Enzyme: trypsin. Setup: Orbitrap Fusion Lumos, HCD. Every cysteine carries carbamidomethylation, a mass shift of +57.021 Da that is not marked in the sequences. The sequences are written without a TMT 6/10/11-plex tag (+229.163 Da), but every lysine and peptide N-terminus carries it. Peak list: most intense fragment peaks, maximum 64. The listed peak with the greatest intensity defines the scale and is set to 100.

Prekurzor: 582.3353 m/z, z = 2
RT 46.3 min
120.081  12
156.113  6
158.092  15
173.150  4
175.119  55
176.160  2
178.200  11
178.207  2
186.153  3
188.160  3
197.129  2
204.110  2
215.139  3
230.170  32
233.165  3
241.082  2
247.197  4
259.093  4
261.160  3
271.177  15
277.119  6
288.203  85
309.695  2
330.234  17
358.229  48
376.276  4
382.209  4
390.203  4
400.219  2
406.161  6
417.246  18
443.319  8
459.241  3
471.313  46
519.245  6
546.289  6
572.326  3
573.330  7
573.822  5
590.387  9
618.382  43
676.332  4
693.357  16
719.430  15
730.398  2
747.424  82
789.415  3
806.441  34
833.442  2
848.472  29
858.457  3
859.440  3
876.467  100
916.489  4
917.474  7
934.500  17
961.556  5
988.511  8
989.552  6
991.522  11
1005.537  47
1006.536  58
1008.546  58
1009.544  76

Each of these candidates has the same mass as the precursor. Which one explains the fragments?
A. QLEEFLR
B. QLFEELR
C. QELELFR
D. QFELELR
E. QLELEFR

B

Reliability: 0.99
Interpreted peaks: 120.081 [F immonium] | 158.092 [y(1)-NH3] | 175.119 [y(1)] | 230.170 [intact tag] | 233.165 [int LF-CO] | 241.082 [int EE-H2O] | 259.093 [int EE] | 261.160 [int LF] | 271.177 [y(2)-NH3] | 277.119 [int FE] | 288.203 [y(2)] | 330.234 [a(1)] | 358.229 [b(1)] | 390.203 [int LFE] | 400.219 [y(3)-NH3] | 406.161 [int FEE] | 417.246 [y(3)] | 443.319 [a(2)] | 471.313 [b(2)] | 519.245 [int LFEE] | 546.289 [y(4)] | 573.330 [parent-H2O^2+] | 573.822 [parent-NH3^2+] | 590.387 [a(3)] | 618.382 [b(3)] | 676.332 [y(5)-NH3] | 693.357 [y(5)] | 719.430 [a(4)] | 730.398 [b(4)-NH3] | 747.424 [b(4)] | 789.415 [y(6)-NH3] | 806.441 [y(6)] | 848.472 [a(5)] | 858.457 [b(5)-H2O] | 859.440 [b(5)-NH3] | 876.467 [b(5)] | 961.556 [a(6)] | 989.552 [b(6)]